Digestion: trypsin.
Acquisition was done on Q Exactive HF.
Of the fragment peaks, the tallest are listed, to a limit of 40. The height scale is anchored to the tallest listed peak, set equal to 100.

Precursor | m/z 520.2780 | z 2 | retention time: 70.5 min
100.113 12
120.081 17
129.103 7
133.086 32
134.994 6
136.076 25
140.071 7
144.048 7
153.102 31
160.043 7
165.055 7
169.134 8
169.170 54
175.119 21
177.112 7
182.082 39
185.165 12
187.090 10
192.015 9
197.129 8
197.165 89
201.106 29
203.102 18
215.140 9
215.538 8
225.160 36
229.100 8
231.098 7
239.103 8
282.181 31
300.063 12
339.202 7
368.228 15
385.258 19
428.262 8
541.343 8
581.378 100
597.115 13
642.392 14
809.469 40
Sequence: TEPMPVPLR
Chance of being right: 0.90
Monoisotopic mass: 1038.5532 Da
Error: -11.3 ppm
Share of listed intensity explained: 27%
Bonds covered: 4 of 8
Neutral mass: 1038.541 Da
What each peak is: 175.119 is y1, 385.258 is y3, 581.378 is y5, 809.469 is y7, 231.098 is b2, 368.228 is y3-NH3, 203.102 is a2